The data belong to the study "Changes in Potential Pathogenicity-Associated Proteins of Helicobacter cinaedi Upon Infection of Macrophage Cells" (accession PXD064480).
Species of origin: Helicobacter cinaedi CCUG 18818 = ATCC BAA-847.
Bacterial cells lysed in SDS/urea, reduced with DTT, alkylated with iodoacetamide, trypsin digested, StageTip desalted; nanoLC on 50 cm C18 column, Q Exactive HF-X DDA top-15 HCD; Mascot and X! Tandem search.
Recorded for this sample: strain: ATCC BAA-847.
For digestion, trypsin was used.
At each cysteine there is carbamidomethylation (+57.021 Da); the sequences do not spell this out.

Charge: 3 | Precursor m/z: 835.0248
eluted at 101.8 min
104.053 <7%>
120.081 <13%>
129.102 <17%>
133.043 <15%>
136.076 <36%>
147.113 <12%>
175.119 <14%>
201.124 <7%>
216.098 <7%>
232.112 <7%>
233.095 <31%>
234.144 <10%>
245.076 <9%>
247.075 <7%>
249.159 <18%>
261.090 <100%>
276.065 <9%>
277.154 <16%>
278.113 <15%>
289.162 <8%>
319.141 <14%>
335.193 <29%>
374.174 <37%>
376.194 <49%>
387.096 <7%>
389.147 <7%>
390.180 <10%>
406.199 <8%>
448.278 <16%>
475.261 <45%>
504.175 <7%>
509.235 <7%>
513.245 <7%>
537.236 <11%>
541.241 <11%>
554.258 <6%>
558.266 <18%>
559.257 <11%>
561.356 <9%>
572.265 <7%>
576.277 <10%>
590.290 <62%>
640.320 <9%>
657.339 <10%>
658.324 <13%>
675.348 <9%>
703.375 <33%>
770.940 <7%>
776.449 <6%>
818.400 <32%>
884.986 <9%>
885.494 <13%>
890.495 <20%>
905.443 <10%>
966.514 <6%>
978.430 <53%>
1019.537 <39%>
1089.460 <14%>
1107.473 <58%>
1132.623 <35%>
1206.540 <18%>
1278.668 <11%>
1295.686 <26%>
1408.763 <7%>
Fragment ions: {"175.119": "y1", "289.162": "y2", "376.194": "y3", "475.261": "y4", "590.290": "y5", "703.375": "y6", "818.400": "y7", "978.430": "y8", "1107.473": "y9", "1206.540": "y10", "319.141": "b3", "390.180": "b4", "576.277": "b6", "675.348": "b7", "1089.460": "y9-H2O", "558.266": "b6-H2O", "657.339": "b7-H2O", "658.324": "b7-NH3", "245.076": "internal DE", "247.075": "internal MD", "276.065": "internal CD", "389.147": "internal CVE", "504.175": "internal VECD", "104.053": "M immonium", "120.081": "F immonium", "133.043": "C(cam) immonium"}
Matches:
1. FGNASVVMDESCVECDIDVSNR	firm
Elemental formula: C100H159N29O40S3
Theoretical neutral mass: 2502.0461 Da
Mass error: +2.6 ppm
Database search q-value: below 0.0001
Precursor neutral mass: 2502.053 Da
Stretches of unproven order: F1-N3, S5-V6, M8-C12